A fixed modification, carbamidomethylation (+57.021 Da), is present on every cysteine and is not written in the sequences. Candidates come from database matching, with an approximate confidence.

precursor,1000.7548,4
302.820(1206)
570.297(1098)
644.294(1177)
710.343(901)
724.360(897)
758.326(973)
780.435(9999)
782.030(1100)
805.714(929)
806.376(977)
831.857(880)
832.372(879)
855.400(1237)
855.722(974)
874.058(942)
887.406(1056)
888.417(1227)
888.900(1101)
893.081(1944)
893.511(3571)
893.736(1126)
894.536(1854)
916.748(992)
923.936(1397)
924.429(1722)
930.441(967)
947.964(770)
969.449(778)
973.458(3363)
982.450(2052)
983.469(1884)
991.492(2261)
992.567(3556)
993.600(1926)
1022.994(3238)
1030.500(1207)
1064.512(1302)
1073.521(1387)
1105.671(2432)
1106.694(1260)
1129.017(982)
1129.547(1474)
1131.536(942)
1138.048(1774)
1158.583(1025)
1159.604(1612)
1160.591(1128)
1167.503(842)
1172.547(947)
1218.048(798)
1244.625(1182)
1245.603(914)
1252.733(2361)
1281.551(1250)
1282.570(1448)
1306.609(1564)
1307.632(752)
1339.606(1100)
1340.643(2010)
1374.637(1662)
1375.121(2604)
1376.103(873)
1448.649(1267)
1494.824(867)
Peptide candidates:
  SVHDNHFCAVNPHFIAVVTECAGGGAFLVIPLHQTGK [90%]
Modified residues: only the fixed ones | Calculated mass: 3998.9672 Da | Precursor error: +5.7 ppm | Intensity explained: 47% | Observed mass: 3998.990 Da | Order taken from the database: S1-V10, P12-H13, L28-V29, P31-L32, H33-K37
Peak assignments:
  570.297 y5
  758.326 b13++
  780.435 y7
  831.857 b14++
  874.058 b24+++
  888.417 b15++
  893.081 b25+++
  893.511 y8
  916.748 b26+++
  923.936 b16++
  973.458 b17++
  1022.994 b18++
  1064.512 b19-H2O++
  1073.521 b19++
  1105.671 y10
  1129.017 b20-H2O++
  1129.547 b20-NH3++
  1138.048 b20++
  1167.503 b10
  1218.048 b21++
  1252.733 y11
  1281.551 b11
  1374.637 b26++
  1494.824 y15

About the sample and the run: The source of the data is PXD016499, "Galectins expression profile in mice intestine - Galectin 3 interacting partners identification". The sample is from Mus musculus. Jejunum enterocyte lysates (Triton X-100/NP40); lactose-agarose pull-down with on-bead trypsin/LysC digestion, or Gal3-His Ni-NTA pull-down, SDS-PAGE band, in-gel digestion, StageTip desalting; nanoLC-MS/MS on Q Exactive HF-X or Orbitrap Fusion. Sample details: strain: C57BL/6; material: jejunum enterocytes. The proteins were cleaved with trypsin. Fragmented by HCD.